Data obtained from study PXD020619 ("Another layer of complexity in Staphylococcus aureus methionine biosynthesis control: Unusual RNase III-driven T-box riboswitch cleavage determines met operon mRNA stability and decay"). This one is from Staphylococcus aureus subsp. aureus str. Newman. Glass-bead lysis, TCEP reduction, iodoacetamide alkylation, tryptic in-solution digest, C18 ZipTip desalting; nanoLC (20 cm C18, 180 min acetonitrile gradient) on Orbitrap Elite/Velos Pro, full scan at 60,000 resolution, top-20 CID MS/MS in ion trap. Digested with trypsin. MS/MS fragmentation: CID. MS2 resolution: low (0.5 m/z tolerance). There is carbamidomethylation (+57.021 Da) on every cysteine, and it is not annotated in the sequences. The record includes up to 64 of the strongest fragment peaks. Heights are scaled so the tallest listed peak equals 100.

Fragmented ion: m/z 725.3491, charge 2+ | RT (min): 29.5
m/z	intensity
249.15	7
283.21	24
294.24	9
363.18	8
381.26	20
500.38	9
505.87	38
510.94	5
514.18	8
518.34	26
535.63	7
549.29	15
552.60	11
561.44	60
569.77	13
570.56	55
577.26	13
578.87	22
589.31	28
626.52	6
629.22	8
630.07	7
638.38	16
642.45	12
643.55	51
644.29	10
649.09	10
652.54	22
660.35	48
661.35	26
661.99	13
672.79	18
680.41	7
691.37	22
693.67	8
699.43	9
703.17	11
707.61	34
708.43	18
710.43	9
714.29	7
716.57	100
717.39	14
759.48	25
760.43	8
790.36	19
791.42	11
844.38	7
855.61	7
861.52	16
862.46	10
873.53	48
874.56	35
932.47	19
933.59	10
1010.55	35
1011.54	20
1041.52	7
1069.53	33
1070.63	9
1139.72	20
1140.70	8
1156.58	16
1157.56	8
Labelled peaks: 283.21 = a_2 | 294.24 = y_2 | 381.26 = y_3 | 505.87 = y_9^2 | 518.34 = y_4 | 549.29 = a_4 | 561.44 = y_10-H2O^2 | 570.56 = y_10^2 | 577.26 = b_4 | 589.31 = y_5 | 660.35 = y_6 | 661.35 = y_6+i | 691.37 = b_5 | 716.57 = precursor-H2O^2 | 759.48 = y_7 | 760.43 = y_7+i | 790.36 = b_6 | 791.42 = b_6+i | 844.38 = b_7-NH3 | 855.61 = y_8-H2O | 861.52 = b_7 | 862.46 = b_7+i | 873.53 = y_8 | 932.47 = b_8 | 933.59 = b_8+i | 1010.55 = y_9 | 1011.54 = y_9+i | 1041.52 = a_9 | 1069.53 = b_9 | 1070.63 = b_9+i | 1139.72 = y_10 | 1140.70 = y_10+i | 1156.58 = b_10 | 1157.56 = b_10+i
Peptide: YFEHNVAAHSFK
Probability correct: 99%
Share of listed intensity explained: 66%
Bonds covered: 9 of 11
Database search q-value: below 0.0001
Organism: Staphylococcus aureus